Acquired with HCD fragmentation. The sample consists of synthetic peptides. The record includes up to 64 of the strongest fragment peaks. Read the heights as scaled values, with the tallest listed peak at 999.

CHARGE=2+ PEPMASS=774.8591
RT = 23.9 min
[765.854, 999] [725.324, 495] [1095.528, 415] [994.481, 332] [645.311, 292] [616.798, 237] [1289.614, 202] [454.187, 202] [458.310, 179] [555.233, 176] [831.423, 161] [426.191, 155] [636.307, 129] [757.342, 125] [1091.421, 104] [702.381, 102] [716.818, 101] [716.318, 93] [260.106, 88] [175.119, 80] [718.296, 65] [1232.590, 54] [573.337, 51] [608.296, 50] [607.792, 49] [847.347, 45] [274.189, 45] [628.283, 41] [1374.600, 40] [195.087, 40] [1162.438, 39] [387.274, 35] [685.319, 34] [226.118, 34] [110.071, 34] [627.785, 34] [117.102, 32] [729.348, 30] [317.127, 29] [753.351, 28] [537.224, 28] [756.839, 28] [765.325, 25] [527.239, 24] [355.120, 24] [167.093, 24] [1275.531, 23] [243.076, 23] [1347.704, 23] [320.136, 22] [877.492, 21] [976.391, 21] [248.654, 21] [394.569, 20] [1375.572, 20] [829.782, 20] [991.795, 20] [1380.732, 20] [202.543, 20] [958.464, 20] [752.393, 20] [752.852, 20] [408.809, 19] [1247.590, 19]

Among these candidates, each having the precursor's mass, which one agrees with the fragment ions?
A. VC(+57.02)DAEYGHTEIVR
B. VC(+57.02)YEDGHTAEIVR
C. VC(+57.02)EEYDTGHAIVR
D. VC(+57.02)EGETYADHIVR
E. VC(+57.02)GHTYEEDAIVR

E, i.e. VC(+57.02)GHTYEEDAIVR. The number of matched b and y ions is 10 for A, 10 for B, 12 for C, 10 for D and 25 for E.

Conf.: firm
Annotation:
ion	m/z
y1 +R	175.119
y2 +V	274.189
y3 +I	387.274
y4 +A	458.310
y5 +D	573.337
y6 +E	702.381
y7 +E	831.423
y8 +Y	994.481
y9 +T	1095.528
y10 +H	1232.590
y10++	616.798
y11 +G	1289.614
y11++	645.311
y12++ +C(+57.02)	725.324
b2 +VC(+57.02)	260.106
b3 +G	317.127
b4 +H	454.187
b5 +T	555.233
b6 +Y	718.296
b7 +E	847.347
b8 +E	976.391
b9 +D	1091.421
b10 +A	1162.438
b11 +I	1275.531
b12 +V	1374.600
y10-H2O++	607.792
y11-H2O++	636.307
y12-H2O++	716.318
y12-NH3++	716.818
b5-H2O	537.224
a4	426.191
a5	527.239
parent-H2O++	765.854
int. GH-CO	167.093
int. GH	195.087
int. C(+57.02)GH	355.120
immonium H	110.071
y10-H2O++ iso1	608.296